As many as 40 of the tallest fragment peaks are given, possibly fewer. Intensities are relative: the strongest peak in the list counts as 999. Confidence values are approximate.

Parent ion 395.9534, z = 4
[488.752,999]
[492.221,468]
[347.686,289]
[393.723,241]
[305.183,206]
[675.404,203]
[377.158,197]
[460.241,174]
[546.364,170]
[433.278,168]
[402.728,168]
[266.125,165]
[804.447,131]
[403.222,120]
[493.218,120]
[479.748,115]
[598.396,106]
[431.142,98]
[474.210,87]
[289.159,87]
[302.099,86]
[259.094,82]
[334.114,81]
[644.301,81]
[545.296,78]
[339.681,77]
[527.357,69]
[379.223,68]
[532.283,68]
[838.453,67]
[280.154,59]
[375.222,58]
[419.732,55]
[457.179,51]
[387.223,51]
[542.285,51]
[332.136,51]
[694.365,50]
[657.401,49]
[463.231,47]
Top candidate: AHGEPLGDEEIKGTK (confidence 0.99)
Monoisotopic mass: 1579.7842 Da
Precursor mass error: +0.2 ppm
Peak identities:
259.094  EE internal
266.125  b3
302.099  GDE internal
305.183  y3
377.158  b4-H2O
393.723  y7-H2O^2
402.728  y7^2
431.142  GDEE internal
433.278  y4
460.241  y8^2
474.210  b5-H2O
479.748  y9-H2O^2
488.752  y9^2
492.221  b5
545.296  y10^2
546.364  y5
675.404  y6
804.447  y7

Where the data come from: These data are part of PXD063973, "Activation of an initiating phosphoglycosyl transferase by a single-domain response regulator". The material is from Myxococcus xanthus DK 1622. Experimental condition: strain: DK1622 background; material: cells. Protease: trypsin. Measured on Orbitrap Exploris 480 (HCD).